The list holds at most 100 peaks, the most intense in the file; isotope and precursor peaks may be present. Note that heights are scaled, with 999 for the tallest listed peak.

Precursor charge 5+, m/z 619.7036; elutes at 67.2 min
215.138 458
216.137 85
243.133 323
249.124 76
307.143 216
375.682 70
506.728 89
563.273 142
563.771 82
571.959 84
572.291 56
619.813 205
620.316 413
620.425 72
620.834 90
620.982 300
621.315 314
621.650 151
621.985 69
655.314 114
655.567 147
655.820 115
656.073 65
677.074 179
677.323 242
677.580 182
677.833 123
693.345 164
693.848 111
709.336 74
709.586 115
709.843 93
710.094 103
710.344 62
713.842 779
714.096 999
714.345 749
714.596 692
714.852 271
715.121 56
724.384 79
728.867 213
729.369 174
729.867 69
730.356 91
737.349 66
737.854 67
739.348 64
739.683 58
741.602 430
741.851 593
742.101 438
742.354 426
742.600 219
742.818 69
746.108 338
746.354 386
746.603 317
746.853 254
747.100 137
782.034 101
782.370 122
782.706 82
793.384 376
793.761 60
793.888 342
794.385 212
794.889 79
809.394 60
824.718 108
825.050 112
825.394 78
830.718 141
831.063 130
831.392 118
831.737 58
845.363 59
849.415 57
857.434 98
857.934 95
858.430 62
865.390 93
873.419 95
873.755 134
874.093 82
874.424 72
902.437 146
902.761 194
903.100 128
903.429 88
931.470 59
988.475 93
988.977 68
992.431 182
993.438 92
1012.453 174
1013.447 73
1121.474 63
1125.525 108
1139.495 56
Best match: IEFSKEQQEDFKEAFLLFDRTGEC(cam)K (confidence 99%)
Chemical formula: C138H208N34O45S; Theoretical neutral mass: 3093.4754 Da; Precursor mass error: +2.0 ppm; Share of listed intensity explained: 30%; Bonds covered: 14 of 24; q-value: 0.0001; Species: Mus musculus; Neutral mass: 3093.482 Da; Order taken from the database: I1-E2, E6-E9, D10-F11, F15-L16, R20-E23, C24-K25
Fragment matches:
y2	307.143
y6 2+	375.682
y7	865.390
y8	1012.453
y8 2+	506.728
y9	1125.525
y9 2+	563.273
y11 2+	693.345
y12 2+	728.867
y13 2+	793.384
y14 2+	857.434
y14 3+	571.959
y16 2+	988.475
y20 3+	830.718
y21 3+	873.419
y22 3+	902.437
b2	243.133
b12-H2O 2+	746.354
a2	215.138
y9 2+ iso1	563.771
y14 3+ iso1	572.291
y11 2+ iso1	693.848
y12 2+ iso1	729.369
y12 2+ iso2	729.867
b12-H2O 2+ iso1	746.853
y13 2+ iso1	793.888
y13 2+ iso2	794.385
y13 2+ iso3	794.889
y14 2+ iso1	857.934
y14 2+ iso2	858.430
y21 3+ iso1	873.755
y21 3+ iso2	874.093
y21 3+ iso3	874.424
y16 2+ iso1	988.977

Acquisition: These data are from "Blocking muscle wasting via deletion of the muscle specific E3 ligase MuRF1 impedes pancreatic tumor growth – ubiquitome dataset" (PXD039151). The sample was obtained from Mus musculus. Proteolysis was carried out with trypsin. MS/MS on Orbitrap Fusion Lumos, fragmentation by HCD.